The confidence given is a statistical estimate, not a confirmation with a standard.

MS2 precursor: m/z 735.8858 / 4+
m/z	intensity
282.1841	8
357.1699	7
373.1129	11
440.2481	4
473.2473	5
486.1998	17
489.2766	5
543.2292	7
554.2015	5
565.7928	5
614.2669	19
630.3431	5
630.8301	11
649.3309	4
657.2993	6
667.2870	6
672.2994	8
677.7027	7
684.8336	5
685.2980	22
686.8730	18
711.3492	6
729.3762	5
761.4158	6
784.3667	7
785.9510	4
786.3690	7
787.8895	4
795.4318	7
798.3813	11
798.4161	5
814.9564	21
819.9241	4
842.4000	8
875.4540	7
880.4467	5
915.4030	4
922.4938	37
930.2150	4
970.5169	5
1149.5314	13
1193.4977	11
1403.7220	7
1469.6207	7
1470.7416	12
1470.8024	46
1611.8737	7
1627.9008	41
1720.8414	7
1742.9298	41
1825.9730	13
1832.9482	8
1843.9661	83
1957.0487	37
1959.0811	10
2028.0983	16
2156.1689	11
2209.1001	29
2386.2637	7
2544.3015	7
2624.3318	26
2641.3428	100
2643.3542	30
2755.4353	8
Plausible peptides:
1. VSLPC[Carbamidomethyl]DLGAALTDGVVLC[Carbamidomethyl]HLANHVRPR 99%
Modifications: carbamidomethylation on C5 and carbamidomethylation on C18; Chemical formula: C126H210N40O37S2; Calculated monoisotopic mass: 2939.5222 Da; Error: -2.8 ppm; Backbone bonds with an ion: 14 of 26; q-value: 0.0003; Precursor neutral mass: 2939.514 Da; Residues the ladder does not order: V1-L3, C18-R27
Peaks accounted for: 282.1841 b3-H2O, 486.1998 internal LPC[Carbamidomethyl]D, 630.3431 y10(2+), 672.2994 b6, 686.8730 y11(2+), 761.4158 y6-NH3, 785.9510 y13(2+), 795.4318 y22(3+), 842.4000 b8, 922.4938 y16(2+), 970.5169 y17-NH3(2+), 1627.9008 y14, 1742.9298 y15, 1825.9730 y16-H2O, 1843.9661 y16, 1957.0487 y17, 2028.0983 y18, 2156.1689 y20, 2544.3015 y23, 2624.3318 y24-NH3, 2641.3428 y24

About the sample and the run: Material from Mus musculus was analysed. Sample conditions: material: bone marrow myeloma cells; treatment: immunoprecipitation with anti-YBX1 antibody; extract: YBX1 immunoprecipitate, in-gel trypsin digest. For digestion, trypsin was used. The measurements used Q Exactive HF as the mass spectrometer and CID for fragmentation.